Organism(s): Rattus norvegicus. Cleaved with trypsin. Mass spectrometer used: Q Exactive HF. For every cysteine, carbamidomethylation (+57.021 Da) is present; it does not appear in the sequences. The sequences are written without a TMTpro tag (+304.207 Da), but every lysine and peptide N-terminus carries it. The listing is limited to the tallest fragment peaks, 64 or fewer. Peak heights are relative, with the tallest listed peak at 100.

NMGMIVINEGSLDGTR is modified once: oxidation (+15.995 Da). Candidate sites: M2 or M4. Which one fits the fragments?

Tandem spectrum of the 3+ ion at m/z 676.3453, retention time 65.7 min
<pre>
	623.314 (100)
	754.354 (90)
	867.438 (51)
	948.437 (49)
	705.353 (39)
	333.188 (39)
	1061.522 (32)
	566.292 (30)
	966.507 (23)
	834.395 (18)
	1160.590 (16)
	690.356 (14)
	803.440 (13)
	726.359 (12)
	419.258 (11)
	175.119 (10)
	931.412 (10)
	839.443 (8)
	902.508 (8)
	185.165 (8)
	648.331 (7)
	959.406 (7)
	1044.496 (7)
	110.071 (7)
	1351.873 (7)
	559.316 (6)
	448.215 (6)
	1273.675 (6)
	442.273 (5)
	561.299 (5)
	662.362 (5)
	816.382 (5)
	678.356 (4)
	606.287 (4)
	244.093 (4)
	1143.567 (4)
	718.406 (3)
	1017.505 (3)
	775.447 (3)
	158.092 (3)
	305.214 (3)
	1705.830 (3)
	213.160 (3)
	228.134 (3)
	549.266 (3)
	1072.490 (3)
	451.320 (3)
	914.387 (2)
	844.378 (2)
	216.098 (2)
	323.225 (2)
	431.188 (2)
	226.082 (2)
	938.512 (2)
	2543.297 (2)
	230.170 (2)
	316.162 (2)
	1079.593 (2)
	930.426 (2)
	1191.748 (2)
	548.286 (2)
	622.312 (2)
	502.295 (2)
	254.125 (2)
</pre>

The position is M2, as in NM[Oxidation]GMIVINEGSLDGTR. b2 at 566.292 and b3 at 623.314 will fit M2 but will not fit M4.

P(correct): 99%
Peak labels: {"y1-NH3": 158.092, "y1": 175.119, "internal-IV-CO": 185.165, "internal-IV": 213.160, "y4-NH3++": 216.098, "internal-NE-H2O": 226.082, "internal-IN": 228.134, "internal-NE": 244.093, "intact tag": 305.214, "y3-NH3": 316.162, "y3": 333.188, "b1": 419.258, "y4-NH3": 431.188, "y4": 448.215, "b2-CH4SO": 502.295, "b2-H2O": 548.286, "b2-NH3": 549.266, "b3-CH4SO": 559.316, "y5": 561.299, "b2": 566.292, "b3-NH3": 606.287, "b3": 623.314, "y6": 648.331, "b4-CH4SO": 690.356, "y7": 705.353, "a4": 726.359, "b4": 754.354, "b5-CH4SO": 803.440, "y8-H2O": 816.382, "y8": 834.395, "a5": 839.443, "b5": 867.438, "b6-CH4SO": 902.508, "y9-H2O": 930.426, "y9-NH3": 931.412, "a6": 938.512, "y9": 948.437, "b6": 966.507, "y10-NH3": 1044.496, "y10": 1061.522, "b7": 1079.593, "y11-NH3": 1143.567, "y11": 1160.590, "y12": 1273.675}